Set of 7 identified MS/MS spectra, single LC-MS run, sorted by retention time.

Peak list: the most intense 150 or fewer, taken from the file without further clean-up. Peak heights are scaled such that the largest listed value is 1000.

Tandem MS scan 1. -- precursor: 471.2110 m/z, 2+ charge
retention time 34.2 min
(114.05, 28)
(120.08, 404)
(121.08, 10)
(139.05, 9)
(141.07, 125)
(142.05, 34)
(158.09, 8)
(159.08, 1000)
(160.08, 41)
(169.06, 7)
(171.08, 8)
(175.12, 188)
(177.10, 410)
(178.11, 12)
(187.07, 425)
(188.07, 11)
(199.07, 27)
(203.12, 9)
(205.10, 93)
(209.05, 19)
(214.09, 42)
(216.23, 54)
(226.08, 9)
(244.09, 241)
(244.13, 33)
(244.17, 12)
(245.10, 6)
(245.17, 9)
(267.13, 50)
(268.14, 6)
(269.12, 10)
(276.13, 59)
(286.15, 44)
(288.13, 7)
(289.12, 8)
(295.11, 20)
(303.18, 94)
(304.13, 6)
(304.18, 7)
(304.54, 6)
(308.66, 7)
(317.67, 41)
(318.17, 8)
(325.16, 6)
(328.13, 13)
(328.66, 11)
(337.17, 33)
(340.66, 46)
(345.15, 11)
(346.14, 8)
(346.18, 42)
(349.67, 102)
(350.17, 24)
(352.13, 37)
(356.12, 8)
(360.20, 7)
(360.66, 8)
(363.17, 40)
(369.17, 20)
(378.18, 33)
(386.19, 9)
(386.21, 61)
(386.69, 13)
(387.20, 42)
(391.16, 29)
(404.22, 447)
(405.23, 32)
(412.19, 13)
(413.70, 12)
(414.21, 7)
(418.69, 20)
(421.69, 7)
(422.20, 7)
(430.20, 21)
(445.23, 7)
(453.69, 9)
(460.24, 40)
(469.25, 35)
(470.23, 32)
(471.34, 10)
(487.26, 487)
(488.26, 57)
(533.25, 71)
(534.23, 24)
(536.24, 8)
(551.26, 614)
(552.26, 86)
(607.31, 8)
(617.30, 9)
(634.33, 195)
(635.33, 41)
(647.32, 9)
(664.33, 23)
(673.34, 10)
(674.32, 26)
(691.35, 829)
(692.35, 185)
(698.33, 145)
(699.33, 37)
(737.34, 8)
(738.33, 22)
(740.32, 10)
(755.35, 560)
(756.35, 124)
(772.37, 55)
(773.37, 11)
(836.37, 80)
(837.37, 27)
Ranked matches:
- DAGFM[+15.9949]TQR, probability 99%
Theoretical neutral mass: 940.4073 Da; Residues whose order the peaks leave open: none
Peak identities: 120.08 = imm. F; 121.08 = imm. F 13C; 158.09 = y1-NH3; 159.08 = a2; 160.08 = a2 13C; 169.06 = b2-H2O; 175.12 = y1; 177.10 = internal GF-CO; 178.11 = internal GF-CO 13C; 187.07 = b2; 188.07 = b2 13C; 205.10 = internal GF; 226.08 = b3-H2O; 244.09 = b3; 244.13 = y4-CH4SO²⁺; 245.10 = b3 13C; 267.13 = y4-H2O²⁺; 276.13 = y4²⁺; 286.15 = y2-NH3; 295.11 = internal FM[+15.9949]; 303.18 = y2; 304.18 = y2 13C; 317.67 = y5-CH4SO²⁺; 318.17 = y5-CH4SO²⁺ 13C; 340.66 = y5-H2O²⁺; 346.18 = y6-CH4SO²⁺; 349.67 = y5²⁺; 350.17 = y5²⁺ 13C; 352.13 = internal GFM[+15.9949]; 363.17 = a4; 369.17 = y6-H2O²⁺; 378.18 = y6²⁺; 386.21 = y3-H2O; 387.20 = y3-NH3; 391.16 = b4; 404.22 = y3; 405.23 = y3 13C; 413.70 = y7²⁺; 487.26 = y4-CH4SO; 488.26 = y4-CH4SO 13C; 533.25 = y4-H2O; 534.23 = y4-NH3; 551.26 = y4; 552.26 = y4 13C; 634.33 = y5-CH4SO; 635.33 = y5-CH4SO 13C; 691.35 = y6-CH4SO; 692.35 = y6-CH4SO 13C; 698.33 = y5; 699.33 = y5 13C; 737.34 = y6-H2O; 738.33 = y6-NH3; 755.35 = y6; 756.35 = y6 13C

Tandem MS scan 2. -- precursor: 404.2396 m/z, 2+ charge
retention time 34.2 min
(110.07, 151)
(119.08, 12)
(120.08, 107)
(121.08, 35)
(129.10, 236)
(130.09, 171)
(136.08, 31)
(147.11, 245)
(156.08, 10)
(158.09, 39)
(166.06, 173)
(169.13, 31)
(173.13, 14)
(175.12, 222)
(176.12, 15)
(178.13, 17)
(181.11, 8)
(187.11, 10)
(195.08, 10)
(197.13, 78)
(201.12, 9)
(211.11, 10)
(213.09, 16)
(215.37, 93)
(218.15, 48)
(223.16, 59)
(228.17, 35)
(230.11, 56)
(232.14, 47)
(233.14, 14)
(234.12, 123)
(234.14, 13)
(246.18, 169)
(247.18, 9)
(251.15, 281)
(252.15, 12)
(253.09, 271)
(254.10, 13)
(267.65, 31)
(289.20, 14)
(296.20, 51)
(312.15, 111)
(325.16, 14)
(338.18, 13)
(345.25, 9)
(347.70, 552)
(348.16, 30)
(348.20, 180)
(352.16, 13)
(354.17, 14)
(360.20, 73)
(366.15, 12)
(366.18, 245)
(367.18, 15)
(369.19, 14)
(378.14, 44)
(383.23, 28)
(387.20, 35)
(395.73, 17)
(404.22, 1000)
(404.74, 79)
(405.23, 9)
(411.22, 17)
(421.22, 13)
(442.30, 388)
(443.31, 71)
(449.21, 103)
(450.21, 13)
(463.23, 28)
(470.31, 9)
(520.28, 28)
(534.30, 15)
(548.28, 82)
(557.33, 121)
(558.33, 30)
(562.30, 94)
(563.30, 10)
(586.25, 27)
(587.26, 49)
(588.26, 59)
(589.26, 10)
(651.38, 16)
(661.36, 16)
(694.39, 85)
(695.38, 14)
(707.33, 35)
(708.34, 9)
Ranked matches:
- IHDPVVK, probability 99%
Theoretical neutral mass: 806.4650 Da; Residues whose order the peaks leave open: none
Peak identities: 110.07 = imm. H; 129.10 = y1-H2O; 130.09 = y1-NH3; 147.11 = y1; 169.13 = internal PV-CO; 197.13 = internal PV; 213.09 = internal DP; 223.16 = a2; 228.17 = y2-H2O; 246.18 = y2; 247.18 = y2 13C; 251.15 = b2; 252.15 = b2 13C; 253.09 = internal HD; 254.10 = internal HD 13C; 296.20 = internal PVV; 312.15 = internal DPV; 338.18 = a3; 345.25 = y3; 347.70 = y6²⁺; 348.16 = b3-H2O; 348.20 = y6²⁺ 13C; 366.18 = b3; 367.18 = b3 13C; 395.73 = precursor-NH3²⁺; 411.22 = internal DPVV; 442.30 = y4; 443.31 = y4 13C; 449.21 = internal HDPV; 450.21 = internal HDPV 13C; 463.23 = b4; 534.30 = a5; 557.33 = y5; 558.33 = y5 13C; 562.30 = b5; 563.30 = b5 13C; 661.36 = b6; 694.39 = y6; 695.38 = y6 13C

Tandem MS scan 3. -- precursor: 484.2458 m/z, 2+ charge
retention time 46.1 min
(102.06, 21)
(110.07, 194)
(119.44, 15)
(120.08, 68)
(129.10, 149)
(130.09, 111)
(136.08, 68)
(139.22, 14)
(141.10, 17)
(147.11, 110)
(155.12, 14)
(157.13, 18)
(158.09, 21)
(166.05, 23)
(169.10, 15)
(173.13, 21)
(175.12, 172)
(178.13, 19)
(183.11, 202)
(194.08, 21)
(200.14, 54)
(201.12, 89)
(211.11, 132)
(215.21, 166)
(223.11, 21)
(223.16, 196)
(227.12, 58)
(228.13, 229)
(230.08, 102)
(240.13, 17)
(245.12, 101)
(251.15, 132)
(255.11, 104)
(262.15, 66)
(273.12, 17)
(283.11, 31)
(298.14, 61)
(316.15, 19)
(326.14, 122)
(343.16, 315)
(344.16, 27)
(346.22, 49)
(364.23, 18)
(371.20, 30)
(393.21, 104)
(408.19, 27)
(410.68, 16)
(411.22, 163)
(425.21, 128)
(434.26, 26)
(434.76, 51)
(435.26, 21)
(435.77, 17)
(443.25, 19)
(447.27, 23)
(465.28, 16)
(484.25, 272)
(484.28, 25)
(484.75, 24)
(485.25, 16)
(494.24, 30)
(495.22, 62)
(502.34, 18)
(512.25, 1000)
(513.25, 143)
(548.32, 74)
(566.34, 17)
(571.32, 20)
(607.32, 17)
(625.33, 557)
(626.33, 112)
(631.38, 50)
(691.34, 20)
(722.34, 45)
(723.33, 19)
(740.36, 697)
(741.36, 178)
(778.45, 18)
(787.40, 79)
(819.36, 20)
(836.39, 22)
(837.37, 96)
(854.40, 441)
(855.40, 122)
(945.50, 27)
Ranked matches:
- LNDISYSR, probability 99%
Theoretical neutral mass: 966.4771 Da; Residues whose order the peaks leave open: none
Peak identities: 136.08 = imm. Y; 158.09 = y1-NH3; 173.13 = internal IS-CO; 175.12 = y1; 183.11 = internal IS-H2O; 200.14 = a2; 201.12 = internal IS; 211.11 = b2-NH3; 228.13 = b2; 230.08 = internal ND; 245.12 = y2-NH3; 262.15 = y2; 298.14 = internal DIS-H2O; 316.15 = internal DIS; 326.14 = b3-NH3; 343.16 = b3; 344.16 = b3 13C; 408.19 = y3-NH3; 425.21 = y3; 484.25 = precursor²⁺; 484.75 = precursor²⁺ 13C; 485.25 = precursor²⁺ 13C2; 494.24 = y4-H2O; 495.22 = y4-NH3; 512.25 = y4; 513.25 = y4 13C; 607.32 = y5-H2O; 625.33 = y5; 626.33 = y5 13C; 722.34 = y6-H2O; 723.33 = y6-NH3; 740.36 = y6; 741.36 = y6 13C; 836.39 = y7-H2O; 837.37 = y7-NH3; 854.40 = y7; 855.40 = y7 13C
Likely co-fragmented peptide: HIITTVSEHSSIK [z=3] - 147.11 = y1; 251.15 = b2; 364.23 = b3; 434.26 = y4; 465.28 = b4; 571.32 = y5; 787.40 = y7

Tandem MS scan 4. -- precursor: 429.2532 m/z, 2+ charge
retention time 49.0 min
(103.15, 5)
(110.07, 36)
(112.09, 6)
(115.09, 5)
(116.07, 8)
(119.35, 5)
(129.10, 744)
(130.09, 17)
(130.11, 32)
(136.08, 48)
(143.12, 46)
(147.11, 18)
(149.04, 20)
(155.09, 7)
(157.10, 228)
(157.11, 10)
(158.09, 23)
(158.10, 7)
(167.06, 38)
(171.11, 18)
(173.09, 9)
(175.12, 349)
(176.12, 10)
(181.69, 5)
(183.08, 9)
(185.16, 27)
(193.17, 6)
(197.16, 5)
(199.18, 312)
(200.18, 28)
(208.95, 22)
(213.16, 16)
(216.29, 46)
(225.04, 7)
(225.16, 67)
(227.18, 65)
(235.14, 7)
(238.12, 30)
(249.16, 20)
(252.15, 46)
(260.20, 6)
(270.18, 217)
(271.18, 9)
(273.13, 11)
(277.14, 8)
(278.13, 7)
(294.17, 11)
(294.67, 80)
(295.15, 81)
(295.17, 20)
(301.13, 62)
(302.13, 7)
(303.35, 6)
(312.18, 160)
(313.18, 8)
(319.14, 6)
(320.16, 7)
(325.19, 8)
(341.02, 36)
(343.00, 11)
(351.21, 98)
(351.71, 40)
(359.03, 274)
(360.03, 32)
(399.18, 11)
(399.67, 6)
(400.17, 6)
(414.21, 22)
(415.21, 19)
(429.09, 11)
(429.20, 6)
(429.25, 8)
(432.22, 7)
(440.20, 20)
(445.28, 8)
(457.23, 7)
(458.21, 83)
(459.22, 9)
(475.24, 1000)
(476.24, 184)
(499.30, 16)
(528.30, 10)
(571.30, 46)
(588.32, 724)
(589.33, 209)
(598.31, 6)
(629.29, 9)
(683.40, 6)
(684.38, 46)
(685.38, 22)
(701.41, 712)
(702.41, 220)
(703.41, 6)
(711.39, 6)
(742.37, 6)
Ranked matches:
- GVLIYHR, probability 99%
Theoretical neutral mass: 856.4919 Da; Residues whose order the peaks leave open: G1-V2
Peak identities: 110.07 = imm. H; 112.09 = imm. R-NH3; 129.10 = a2; 130.11 = a2 13C; 136.08 = imm. Y; 157.10 = b2; 157.11 = y1-H2O; 158.09 = y1-NH3; 158.10 = b2 13C; 175.12 = y1; 176.12 = y1 13C; 185.16 = internal VL-CO; 199.18 = internal LI-CO; 200.18 = internal LI-CO 13C; 213.16 = internal VL; 227.18 = internal LI; 270.18 = b3; 271.18 = b3 13C; 273.13 = internal YH-CO; 294.17 = y2-H2O; 294.67 = y4²⁺; 295.15 = y2-NH3; 295.17 = y4²⁺ 13C; 301.13 = internal YH; 302.13 = internal YH 13C; 312.18 = y2; 313.18 = y2 13C; 351.21 = y5²⁺; 351.71 = y5²⁺ 13C; 414.21 = internal IYH; 429.25 = precursor²⁺; 457.23 = y3-H2O; 458.21 = y3-NH3; 459.22 = y3-NH3 13C; 475.24 = y3; 476.24 = y3 13C; 571.30 = y4-NH3; 588.32 = y4; 589.33 = y4 13C; 684.38 = y5-NH3; 685.38 = y5-NH3 13C; 701.41 = y5; 702.41 = y5 13C; 703.41 = y5 13C2

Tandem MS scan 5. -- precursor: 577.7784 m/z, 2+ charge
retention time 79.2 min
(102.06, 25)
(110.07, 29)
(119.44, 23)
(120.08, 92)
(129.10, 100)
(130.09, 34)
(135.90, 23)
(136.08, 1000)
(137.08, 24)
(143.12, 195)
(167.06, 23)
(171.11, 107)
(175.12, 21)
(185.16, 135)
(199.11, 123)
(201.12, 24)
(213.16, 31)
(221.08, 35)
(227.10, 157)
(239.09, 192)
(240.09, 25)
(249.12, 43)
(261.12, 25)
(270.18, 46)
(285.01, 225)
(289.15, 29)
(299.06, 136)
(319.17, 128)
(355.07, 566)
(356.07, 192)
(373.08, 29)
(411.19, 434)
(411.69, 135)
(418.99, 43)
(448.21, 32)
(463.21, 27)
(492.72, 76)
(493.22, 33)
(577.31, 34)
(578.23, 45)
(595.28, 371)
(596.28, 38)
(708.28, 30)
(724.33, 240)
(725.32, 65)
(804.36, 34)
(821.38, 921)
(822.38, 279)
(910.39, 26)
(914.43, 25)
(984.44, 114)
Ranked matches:
- GIYPEFEGSR, probability 99%
Theoretical neutral mass: 1153.5404 Da; Residues whose order the peaks leave open: G1-I2, G8-S9
Peak identities: 102.06 = imm. E; 120.08 = imm. F; 136.08 = imm. Y; 137.08 = imm. Y 13C; 143.12 = a2; 171.11 = b2; 175.12 = y1; 199.11 = internal PE-CO; 227.10 = internal PE; 261.12 = internal YP; 319.17 = y3; 411.19 = y7²⁺; 411.69 = y7²⁺ 13C; 448.21 = y4; 492.72 = y8²⁺; 493.22 = y8²⁺ 13C; 595.28 = y5; 596.28 = y5 13C; 724.33 = y6; 725.32 = y6 13C; 804.36 = y7-NH3; 821.38 = y7; 822.38 = y7 13C; 984.44 = y8

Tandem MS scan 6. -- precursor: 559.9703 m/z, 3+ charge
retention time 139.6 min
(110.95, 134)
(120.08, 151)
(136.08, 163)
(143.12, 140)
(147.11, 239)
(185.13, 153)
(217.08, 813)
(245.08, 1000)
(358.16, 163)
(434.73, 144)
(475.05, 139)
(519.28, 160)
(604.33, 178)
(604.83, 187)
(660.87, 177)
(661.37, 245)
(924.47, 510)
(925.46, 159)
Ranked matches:
- DEILAVLGHELGHFK, probability 90%
Theoretical neutral mass: 1676.8886 Da; Residues whose order the peaks leave open: D1-E2, A5-V6, G8-F14
Peak identities: 120.08 = imm. F; 147.11 = y1; 185.13 = internal LA; 217.08 = a2; 245.08 = b2; 358.16 = b3; 519.28 = y9²⁺; 604.33 = y11²⁺; 604.83 = y11²⁺ 13C; 660.87 = y12²⁺; 661.37 = y12²⁺ 13C; 924.47 = y8; 925.46 = y8 13C

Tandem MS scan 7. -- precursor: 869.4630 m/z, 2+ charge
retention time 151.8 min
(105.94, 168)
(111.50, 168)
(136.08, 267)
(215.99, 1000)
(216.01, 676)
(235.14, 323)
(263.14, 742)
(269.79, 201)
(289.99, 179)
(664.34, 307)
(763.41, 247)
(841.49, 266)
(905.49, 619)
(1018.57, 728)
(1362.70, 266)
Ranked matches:
- VYLGSAELAAVTAM[+15.9949]LGR, probability 90%
Theoretical neutral mass: 1736.9131 Da; Residues whose order the peaks leave open: V1-Y2, G4-E7, T12-R17
Peak identities: 136.08 = imm. Y; 235.14 = a2; 263.14 = b2; 664.34 = y6; 763.41 = y7; 841.49 = y9-CH4SO; 905.49 = y9; 1018.57 = y10; 1362.70 = y14

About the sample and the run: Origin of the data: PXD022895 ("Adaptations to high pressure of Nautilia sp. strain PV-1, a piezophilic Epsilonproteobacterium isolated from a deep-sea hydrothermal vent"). Organism(s): Nautilia sp. PV-1. The study examines how hydrostatic pressure affects protein expression in a piezophilic, thermophilic, chemolithoautotrophic deep-sea vent bacterium. Cells were grown in a high-pressure continuous culture at high pressure (20 MPa) and low pressure, and in low-pressure batch culture, and compared by label-free spectral-counting proteomics with two biological and two technical replicates. The sample: strain: PV-1; material: cells; genome: NZ_CP026530. Protease used: trypsin. Instrument = Q Exactive HF.